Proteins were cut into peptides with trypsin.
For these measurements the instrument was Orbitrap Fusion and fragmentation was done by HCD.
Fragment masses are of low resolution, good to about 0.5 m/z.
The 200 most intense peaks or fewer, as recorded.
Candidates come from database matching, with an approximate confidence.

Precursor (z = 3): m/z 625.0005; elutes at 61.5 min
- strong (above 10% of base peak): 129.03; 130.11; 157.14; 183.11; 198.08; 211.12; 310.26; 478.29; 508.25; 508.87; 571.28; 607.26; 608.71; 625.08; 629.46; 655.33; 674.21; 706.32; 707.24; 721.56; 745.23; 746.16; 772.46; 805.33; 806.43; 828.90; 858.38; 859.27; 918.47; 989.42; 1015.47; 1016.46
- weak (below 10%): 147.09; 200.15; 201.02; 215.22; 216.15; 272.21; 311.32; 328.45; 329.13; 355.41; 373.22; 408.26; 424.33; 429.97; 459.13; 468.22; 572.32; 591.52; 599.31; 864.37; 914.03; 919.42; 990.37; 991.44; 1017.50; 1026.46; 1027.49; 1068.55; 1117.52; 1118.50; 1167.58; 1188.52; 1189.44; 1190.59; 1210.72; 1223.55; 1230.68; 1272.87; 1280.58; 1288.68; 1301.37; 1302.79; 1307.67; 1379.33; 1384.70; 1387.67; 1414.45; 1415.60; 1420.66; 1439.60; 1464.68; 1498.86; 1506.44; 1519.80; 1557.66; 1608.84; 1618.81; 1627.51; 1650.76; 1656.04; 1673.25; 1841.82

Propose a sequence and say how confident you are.
KQDSSQAIPLVVESCIR (99%)

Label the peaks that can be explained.
607.26 → y5
706.32 → y6
805.33 → y7
918.47 → y8
1015.47 → y9
508.25 → y9^2+
129.03 → b2^2+
459.13 → b4
674.21 → b6
745.23 → b7
858.38 → b8
429.97 → b8^2+
1068.55 → b10
1167.58 → b11
157.14 → y1-H2O
591.52 → y11-H2O^2+
655.33 → y12-H2O^2+
478.29 → b9^2+ or y4
707.24 → y6 iso1
746.16 → b7 iso1
806.43 → y7 iso1
859.27 → b8 iso1
919.42 → y8 iso1
1016.46 → y9 iso1

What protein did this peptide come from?
SLIT-ROBO Rho GTPase-activating protein 2 (Srgap2, Q91Z67), residues 497 to 513.

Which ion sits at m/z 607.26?
m/z 607.26 = y5; the last 5 residues (ESCIR), charge 1+.

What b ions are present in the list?
b2, b4, b6, b7, b8, b10 and b11.

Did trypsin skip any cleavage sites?
1, located after K1.